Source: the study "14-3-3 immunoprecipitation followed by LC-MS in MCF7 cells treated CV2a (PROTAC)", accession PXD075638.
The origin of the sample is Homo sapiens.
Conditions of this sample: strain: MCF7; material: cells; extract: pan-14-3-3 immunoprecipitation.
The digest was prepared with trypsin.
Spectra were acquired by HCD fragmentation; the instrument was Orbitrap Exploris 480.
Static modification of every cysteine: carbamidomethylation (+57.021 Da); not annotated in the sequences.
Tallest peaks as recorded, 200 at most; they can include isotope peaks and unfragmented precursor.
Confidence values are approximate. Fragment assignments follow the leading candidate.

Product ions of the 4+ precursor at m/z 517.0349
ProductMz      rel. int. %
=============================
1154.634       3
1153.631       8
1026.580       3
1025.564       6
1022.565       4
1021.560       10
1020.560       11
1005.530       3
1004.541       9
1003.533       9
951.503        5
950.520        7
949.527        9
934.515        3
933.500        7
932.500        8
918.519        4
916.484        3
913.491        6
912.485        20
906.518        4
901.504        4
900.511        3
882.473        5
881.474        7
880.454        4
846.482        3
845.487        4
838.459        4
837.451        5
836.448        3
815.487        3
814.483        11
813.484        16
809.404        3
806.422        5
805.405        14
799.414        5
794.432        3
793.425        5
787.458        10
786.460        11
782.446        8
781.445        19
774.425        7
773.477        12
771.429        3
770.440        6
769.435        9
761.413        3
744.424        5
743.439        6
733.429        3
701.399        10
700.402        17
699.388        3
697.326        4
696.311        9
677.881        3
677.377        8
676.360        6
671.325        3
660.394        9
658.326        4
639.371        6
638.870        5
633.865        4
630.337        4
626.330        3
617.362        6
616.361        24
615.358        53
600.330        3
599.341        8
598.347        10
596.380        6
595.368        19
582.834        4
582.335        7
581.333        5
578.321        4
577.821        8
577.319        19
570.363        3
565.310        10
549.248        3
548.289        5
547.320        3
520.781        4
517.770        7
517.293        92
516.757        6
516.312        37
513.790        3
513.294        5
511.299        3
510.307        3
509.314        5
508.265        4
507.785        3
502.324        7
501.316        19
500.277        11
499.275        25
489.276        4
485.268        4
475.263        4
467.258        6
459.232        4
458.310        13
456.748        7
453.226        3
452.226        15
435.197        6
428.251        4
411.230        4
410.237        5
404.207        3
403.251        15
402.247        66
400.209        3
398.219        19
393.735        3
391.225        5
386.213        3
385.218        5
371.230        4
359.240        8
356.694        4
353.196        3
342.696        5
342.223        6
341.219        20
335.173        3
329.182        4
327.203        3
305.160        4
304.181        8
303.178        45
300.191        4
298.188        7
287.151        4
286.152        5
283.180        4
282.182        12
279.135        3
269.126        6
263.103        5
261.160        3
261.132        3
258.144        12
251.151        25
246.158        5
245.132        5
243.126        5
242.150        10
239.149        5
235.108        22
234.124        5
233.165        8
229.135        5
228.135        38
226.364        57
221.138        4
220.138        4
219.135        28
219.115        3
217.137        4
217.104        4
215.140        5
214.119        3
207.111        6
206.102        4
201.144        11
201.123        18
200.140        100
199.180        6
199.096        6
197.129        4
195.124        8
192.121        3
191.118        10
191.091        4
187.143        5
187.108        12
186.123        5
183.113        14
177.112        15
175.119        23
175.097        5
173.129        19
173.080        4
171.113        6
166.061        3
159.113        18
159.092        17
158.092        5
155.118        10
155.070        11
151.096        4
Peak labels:
* 175.119 = y1+
* 246.158 = y2+
* 359.240 = y3+
* 458.310 = y4+
* 595.368 = y5+
* 298.188 = y5++
* 781.445 = y6+
* 391.225 = y6++
* 1025.564 = y8+
* 513.294 = y8++
* 633.865 = y11++
* 677.377 = y12++
* 452.226 = b4+
* 565.310 = b5+
* 356.694 = b6++
* 799.414 = b7+
* 400.209 = b7++
* 912.485 = b8+
* 456.748 = b8++
* 485.268 = b9++
* 520.781 = b10++
* 1153.631 = b11+
* 577.319 = b11++
* 385.218 = b11+++
* 158.092 = y1-NH3+
* 435.197 = b4-NH3+
* 548.289 = b5-NH3+
* 951.503 = b9-H2O+
* 159.092 = immonium W
* 453.226 = b4+ isotope
* 577.821 = b11++ isotope
* 578.321 = b11++ 2nd isotope
* 677.881 = y12++ isotope
* 782.446 = y6+ isotope
* 913.491 = b8+ isotope
* 1154.634 = b11+ isotope
Best match: KDAHLFSIGAIMWHVIAR
Match probability: 99%
Other contenders: none found
Formula: C96H149N27O22S
Theoretical neutral mass: 2064.1091 Da
Explained intensity: 16%
Cleavages seen: 14 of 17
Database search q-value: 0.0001
Precursor neutral mass: 2064.110 Da